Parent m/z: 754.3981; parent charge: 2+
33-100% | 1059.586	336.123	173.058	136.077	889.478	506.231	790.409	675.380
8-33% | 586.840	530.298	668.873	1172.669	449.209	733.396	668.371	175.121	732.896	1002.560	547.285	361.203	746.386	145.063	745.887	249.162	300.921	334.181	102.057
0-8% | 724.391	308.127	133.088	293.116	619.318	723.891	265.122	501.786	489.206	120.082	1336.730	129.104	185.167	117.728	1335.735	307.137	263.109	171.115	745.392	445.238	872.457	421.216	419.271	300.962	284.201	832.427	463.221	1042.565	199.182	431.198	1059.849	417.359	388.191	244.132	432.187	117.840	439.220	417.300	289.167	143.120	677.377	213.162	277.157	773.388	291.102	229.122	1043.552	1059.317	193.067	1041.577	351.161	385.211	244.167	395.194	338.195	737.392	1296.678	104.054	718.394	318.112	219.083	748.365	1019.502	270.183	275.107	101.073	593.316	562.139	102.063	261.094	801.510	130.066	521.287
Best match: (carb)-EYLGLVDKWWR - 90%
Mods: carbamylation on the N-terminus | Formula: C72H102N18O18 | Matched intensity: 81% | Bonds covered: 10 of 10 | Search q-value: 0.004 | Observed mass: 1506.782 Da
Peak identities: 175.12 [y1], 361.20 [y2], 547.29 [y3], 675.38 [y4], 790.41 [y5], 889.48 [y6], 445.24 [y6++], 1002.56 [y7], 501.79 [y7++], 1059.59 [y8], 530.30 [y8++], 1172.67 [y9], 586.84 [y9++], 1335.74 [y10], 668.37 [y10++], 173.06 [b1], 336.12 [b2], 449.21 [b3], 506.23 [b4], 619.32 [b5], 773.39 [y5-NH3], 872.46 [y6-NH3], 1041.58 [y8-H2O], 1042.57 [y8-NH3], 521.29 [y8-H2O++], 318.11 [b2-H2O], 431.20 [b3-H2O], 145.06 [a1], 308.13 [a2], 421.22 [a3], 745.39 [prec-H2O++], 745.89 [prec-NH3++], 143.12 [internal LG-CO], 171.12 [internal LG], 185.17 [internal LV-CO], 213.16 [internal LV], 244.13 [internal DK], 249.16 [internal YL-CO], 270.18 [internal GLV], 277.16 [internal YL], 284.20 [internal LGL], 334.18 [internal YLG], 385.21 [internal GLVD], 102.06 [imm(E)], 136.08 [imm(Y)], 668.87 [y10++ isotope], 746.39 [prec-NH3++ isotope], 1336.73 [y10 isotope]

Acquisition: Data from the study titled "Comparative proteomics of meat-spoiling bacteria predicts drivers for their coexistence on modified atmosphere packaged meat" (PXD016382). The sample: material: bacterial cells; medium: meat simulation medium; time: exponential growth phase. The protein sample was treated with trypsin for digestion. Mass spectrometer: Q Exactive HF-X. Fragmentation method: HCD.